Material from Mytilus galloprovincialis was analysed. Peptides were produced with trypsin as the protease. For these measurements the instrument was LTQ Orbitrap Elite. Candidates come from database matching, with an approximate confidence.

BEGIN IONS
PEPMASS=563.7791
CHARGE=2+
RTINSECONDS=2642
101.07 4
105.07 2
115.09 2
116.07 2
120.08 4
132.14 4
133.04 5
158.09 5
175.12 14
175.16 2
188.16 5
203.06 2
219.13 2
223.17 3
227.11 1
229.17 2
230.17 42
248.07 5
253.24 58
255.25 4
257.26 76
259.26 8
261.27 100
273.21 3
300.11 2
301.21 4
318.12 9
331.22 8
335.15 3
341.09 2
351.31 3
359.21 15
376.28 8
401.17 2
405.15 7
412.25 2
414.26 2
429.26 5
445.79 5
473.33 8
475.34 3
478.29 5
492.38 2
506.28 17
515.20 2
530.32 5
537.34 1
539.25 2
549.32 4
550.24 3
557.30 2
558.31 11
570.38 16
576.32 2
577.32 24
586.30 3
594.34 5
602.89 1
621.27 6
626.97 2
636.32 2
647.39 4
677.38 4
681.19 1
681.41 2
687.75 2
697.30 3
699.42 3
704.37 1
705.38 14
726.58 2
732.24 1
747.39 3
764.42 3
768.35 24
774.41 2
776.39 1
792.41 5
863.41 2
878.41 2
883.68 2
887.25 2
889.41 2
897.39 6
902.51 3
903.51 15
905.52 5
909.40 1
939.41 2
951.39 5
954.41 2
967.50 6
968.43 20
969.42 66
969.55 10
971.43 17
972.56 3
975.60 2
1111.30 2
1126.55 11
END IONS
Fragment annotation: y1 +R 175.12, y2 +C(cam) 335.15, y4 +QS 550.24, y5 +A 621.27, y6 +F 768.35, b1 +(tmt)-E 359.21, b2 +F 506.28, b3 +A 577.32, b4 +Q 705.38, b5 +S 792.41, y1-NH3 158.09, y2-NH3 318.12, y3-NH3 405.15, a1 331.22, a2 478.29, a3 549.32, a4 677.38, a5 764.42, precursor 1126.55, immonium Q 101.07, immonium F 120.08, immonium C(cam) 133.04, whole tag 230.17
Suggested sequence: (tmt)-EFAQSC(cam)R - almost certain, 99%
Molecular formula: C44[13C]4H76N13[15N]O15S; Calculated mass: 1125.5440 Da; Precursor error: -0.3 ppm; Bonds covered: 6 of 6; Taxon: Mytilus galloprovincialis; Observed mass: 1125.544 Da; Stretches of unproven order: none